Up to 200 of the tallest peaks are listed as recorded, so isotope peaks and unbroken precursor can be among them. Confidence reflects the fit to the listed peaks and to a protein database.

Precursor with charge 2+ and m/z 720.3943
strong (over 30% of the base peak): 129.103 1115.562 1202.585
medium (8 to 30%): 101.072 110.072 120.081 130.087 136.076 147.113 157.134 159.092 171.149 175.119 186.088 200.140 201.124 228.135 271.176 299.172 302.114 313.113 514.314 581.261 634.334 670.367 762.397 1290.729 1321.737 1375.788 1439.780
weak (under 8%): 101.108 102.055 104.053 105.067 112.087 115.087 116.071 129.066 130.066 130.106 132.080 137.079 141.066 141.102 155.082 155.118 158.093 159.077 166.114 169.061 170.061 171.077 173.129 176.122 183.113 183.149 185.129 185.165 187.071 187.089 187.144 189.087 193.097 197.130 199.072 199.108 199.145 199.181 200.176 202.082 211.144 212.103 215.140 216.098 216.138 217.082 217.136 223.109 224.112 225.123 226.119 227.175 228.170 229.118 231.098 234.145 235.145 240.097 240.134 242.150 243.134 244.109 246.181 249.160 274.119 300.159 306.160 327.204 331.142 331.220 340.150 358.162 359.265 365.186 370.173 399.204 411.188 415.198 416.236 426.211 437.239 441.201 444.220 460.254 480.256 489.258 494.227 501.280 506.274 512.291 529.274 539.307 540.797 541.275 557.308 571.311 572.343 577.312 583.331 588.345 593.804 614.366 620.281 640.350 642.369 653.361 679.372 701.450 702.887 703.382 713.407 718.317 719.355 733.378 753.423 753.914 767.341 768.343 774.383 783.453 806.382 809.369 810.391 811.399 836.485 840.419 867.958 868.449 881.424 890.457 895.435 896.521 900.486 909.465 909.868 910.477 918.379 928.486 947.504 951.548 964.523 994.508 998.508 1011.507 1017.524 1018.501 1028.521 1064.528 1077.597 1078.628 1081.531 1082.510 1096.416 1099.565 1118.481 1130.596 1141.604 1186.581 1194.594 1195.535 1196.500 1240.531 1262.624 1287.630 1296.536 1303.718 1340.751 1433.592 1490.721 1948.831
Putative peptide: ANILQHM(ox)AWLVK, firm
Formula: C66H106N18O16S; Monoisotopic mass: 1438.7755 Da; Intensity explained: 20%; Bonds covered: 6 of 11
Explained peaks: 129.103 -> y1-H2O | 186.088 -> b2 | 1439.780 -> prec | 159.092 -> imm. W | 110.072 -> imm. H | 147.113 -> y1 | 299.172 -> b3 | 130.087 -> y1-NH3 | 101.072 -> imm. Q | 271.176 -> a3 | 246.181 -> y2 | 836.485 -> y7-CH4SO | 900.486 -> y7 | 104.053 -> imm. M | 158.093 -> a2 | 1081.531 -> b9 | 228.170 -> y2-H2O | 169.061 -> b2-NH3 | 571.311 -> y9^2 | 359.265 -> y3 | 130.106 -> y1-H2O isotope | 1017.524 -> b9-CH4SO | 1011.507 -> y8-NH3 | 101.108 -> imm. K

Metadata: Sample origin: Trypanosoma brucei. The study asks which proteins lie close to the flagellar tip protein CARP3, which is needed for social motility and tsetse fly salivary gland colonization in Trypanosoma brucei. Conditions of this sample: material: cells; time: bloodstream form. Digestion protease: trypsin. Spectra were acquired on Q Exactive. Charge deconvolution was applied to those fragments whose charge was readable.